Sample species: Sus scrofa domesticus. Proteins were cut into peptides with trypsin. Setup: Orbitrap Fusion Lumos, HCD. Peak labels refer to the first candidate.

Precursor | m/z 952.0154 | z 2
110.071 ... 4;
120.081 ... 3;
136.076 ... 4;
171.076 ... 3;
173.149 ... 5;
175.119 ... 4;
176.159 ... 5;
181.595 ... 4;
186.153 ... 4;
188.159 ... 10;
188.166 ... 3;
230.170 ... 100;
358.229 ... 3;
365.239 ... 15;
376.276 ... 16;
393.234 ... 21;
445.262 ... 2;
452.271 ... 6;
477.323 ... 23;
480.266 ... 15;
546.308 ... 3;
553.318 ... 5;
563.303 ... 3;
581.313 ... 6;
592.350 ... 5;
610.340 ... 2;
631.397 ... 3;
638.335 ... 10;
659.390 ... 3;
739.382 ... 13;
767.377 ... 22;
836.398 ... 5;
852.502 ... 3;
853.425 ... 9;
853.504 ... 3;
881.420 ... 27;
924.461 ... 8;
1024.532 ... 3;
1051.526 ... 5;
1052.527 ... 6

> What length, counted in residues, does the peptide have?
13 amino acid residues.

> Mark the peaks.
376.276	y1+ +K(tmt)
477.323	y2+ +T
592.350	y3+ +D
852.502	y5+ +FI
393.234	b1+ +(tmt)-Y
480.266	b2+ +S
581.313	b3+ +T
638.335	b4+ +G
767.377	b5+ +E
881.420	b6+ +N
1051.526	b8+ +AV
563.303	b3-H2O+
365.239	a1+
452.271	a2+
553.318	a3+
610.340	a4+
739.382	a5+
853.425	a6+
120.081	F immonium
136.076	Y immonium
230.170	intact tag

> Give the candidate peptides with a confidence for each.
(tmt)-YSTGENAVFIDTK(tmt) (99%)